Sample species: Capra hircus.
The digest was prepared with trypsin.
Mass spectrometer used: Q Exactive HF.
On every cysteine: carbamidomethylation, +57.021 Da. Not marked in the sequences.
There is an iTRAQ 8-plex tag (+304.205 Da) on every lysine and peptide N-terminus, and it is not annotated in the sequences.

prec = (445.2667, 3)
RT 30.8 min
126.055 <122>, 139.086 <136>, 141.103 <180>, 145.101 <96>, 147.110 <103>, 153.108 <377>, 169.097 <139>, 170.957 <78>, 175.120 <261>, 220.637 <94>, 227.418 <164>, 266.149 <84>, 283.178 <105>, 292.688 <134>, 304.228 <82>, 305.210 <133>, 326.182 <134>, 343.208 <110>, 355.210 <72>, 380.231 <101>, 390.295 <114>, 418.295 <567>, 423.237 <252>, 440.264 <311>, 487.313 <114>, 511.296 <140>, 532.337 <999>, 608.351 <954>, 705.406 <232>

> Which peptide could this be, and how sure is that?
LNPPPAPPAR (0.99)

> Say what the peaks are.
{"b2": 532.337, "y6": 608.351, "b1": 418.295, "y4": 440.264, "y1": 175.120, "y4-NH3": 423.237, "y7": 705.406, "internal PA-CO": 141.103, "y5": 511.296, "internal PA": 169.097, "y3-NH3": 326.182, "cleaved tag": 305.210, "a1": 390.295, "y3": 343.208, "y4++": 220.637, "internal PPA": 266.149}

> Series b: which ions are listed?
b1 and b2.